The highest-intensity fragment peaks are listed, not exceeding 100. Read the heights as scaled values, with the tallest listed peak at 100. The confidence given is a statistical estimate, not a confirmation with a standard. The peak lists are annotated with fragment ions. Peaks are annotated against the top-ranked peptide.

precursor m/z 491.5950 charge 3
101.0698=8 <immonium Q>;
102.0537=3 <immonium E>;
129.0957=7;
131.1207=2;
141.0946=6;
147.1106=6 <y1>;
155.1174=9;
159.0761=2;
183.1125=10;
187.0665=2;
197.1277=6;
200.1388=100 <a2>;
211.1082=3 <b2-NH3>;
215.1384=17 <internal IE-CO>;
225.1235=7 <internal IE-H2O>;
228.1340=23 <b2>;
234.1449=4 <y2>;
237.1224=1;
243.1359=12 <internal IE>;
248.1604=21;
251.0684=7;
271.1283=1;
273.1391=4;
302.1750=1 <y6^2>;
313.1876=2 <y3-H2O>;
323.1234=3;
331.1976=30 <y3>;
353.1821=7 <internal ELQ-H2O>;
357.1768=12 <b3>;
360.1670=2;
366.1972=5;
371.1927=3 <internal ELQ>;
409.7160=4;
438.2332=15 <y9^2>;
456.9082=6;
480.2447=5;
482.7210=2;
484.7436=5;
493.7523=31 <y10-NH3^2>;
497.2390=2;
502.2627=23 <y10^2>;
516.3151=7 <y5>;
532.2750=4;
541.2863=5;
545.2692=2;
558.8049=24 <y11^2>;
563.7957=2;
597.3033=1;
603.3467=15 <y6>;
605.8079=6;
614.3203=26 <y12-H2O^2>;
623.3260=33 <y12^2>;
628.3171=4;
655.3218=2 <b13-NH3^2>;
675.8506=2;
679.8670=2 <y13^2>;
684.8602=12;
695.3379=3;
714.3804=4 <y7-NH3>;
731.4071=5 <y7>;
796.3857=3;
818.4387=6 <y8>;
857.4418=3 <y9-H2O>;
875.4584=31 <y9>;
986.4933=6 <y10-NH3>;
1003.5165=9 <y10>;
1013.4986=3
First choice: NIELQGSQSGKPSK (prob. 99%)
Modifications: none
Chemical formula: C61H105N19O23
Precursor mass error: +0.1 ppm
Matched intensity: 75%
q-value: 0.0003
Measured neutral mass: 1471.763 Da
Order taken from the database: G10-K11

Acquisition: Derived from Heligmosomoides polygyrus bakeri. The study compares the excretory-secretory proteins of Heligmosomoides polygyrus bakeri fourth-stage larvae, males and females, that developed in mice with dextran sulphate sodium-induced colitis or in untreated control mice. Larvae were collected six days after infection, cultured by sex, and their secreted proteins identified by LC-MS/MS. Proteins were proteolysed with trypsin. Instrument for these spectra: LTQ Orbitrap Elite.